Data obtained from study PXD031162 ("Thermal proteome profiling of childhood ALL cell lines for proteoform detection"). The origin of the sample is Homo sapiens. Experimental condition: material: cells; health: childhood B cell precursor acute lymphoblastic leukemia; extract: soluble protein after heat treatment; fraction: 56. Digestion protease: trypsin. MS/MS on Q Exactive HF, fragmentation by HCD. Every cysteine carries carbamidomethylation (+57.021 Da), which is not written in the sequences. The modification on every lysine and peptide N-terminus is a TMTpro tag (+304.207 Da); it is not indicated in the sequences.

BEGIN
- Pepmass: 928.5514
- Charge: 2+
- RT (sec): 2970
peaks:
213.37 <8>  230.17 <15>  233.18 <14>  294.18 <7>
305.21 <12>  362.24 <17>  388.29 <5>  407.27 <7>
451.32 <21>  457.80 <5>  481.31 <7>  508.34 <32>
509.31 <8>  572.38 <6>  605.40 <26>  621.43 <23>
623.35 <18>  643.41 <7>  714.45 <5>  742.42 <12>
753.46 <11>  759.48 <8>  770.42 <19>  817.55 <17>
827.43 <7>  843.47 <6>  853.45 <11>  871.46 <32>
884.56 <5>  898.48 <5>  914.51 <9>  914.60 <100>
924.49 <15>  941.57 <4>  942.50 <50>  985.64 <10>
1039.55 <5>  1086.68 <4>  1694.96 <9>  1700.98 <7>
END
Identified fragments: 451.32: y_1, 508.34: y_2, 621.43: y_3, 817.55: y_5, 914.60: y_6, 457.80: y_6++, 985.64: y_7, 1086.68: y_8, 362.24: b_1, 509.31: b_2, 623.35: b_3, 770.42: b_4, 871.46: b_5, 942.50: b_6, 1039.55: b_7, 853.45: b_5-H2O, 924.49: b_6-H2O, 481.31: a_2, 742.42: a_4, 843.47: a_5, 914.51: a_6, 294.18: int. PPV, 407.27: int. PPVL, 305.21: whole tag
Top candidate: GFNFTAPPVLGK - 99%
Formula: C76[13C]14H140N16[15N]4O21; Calculated mass: 1855.0853 Da; Backbone bonds with an ion: 10 of 11; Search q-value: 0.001; Protein match: Nuclear pore complex protein Nup214 (NUP214, P35658); Taxon: Homo sapiens; Neutral mass: 1855.088 Da; Order taken from the database: P8-V9